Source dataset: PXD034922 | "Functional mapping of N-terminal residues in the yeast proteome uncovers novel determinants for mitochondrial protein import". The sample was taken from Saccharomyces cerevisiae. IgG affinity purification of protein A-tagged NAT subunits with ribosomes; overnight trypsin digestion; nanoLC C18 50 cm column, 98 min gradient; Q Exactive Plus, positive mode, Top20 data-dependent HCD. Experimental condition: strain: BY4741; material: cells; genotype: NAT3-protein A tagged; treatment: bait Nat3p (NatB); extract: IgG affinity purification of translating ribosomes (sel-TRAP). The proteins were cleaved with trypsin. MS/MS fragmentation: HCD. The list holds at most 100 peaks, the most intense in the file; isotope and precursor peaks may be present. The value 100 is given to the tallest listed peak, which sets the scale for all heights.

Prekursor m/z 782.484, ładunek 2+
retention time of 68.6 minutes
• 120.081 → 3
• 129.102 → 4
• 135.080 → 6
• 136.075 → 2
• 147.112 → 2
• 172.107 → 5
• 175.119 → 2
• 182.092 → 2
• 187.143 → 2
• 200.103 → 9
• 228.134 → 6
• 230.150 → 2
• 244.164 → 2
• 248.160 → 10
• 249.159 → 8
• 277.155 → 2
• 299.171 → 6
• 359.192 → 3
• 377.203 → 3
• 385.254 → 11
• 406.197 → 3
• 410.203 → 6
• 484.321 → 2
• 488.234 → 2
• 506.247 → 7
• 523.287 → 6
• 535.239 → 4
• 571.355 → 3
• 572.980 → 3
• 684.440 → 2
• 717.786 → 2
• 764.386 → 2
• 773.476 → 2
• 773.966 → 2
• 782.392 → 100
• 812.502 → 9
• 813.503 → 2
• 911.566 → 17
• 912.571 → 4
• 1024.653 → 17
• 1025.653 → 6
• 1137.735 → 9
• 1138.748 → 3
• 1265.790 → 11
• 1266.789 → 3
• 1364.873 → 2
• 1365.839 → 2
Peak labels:
| m/z | ion |
|---|---|
| 175.119 | y1 |
| 385.254 | y3 |
| 484.321 | y4 |
| 571.355 | y5 |
| 684.440 | y6 |
| 812.502 | y7 |
| 911.566 | y8 |
| 1024.653 | y9 |
| 1137.735 | y10 |
| 1265.790 | y11 |
| 200.103 | b2 |
| 299.171 | b3 |
| 182.092 | b2-H2O |
| 410.203 | b4-NH3 |
| 523.287 | b5-NH3 |
| 172.107 | a2 |
| 773.476 | p-H2O²⁺ |
| 773.966 | p-NH3²⁺ |
| 228.134 | VQ internal |
| 813.503 | y7 isotope |
| 912.571 | y8 isotope |
| 1025.653 | y9 isotope |
| 1138.748 | y10 isotope |
| 1266.789 | y11 isotope |
Rank 1: QAVQLIVQLSVPLR
Certainty: near certain
Modified residues: none | Formula: C71H126N20O19 | Intensity explained: 45% | Observed mass: 1562.953 Da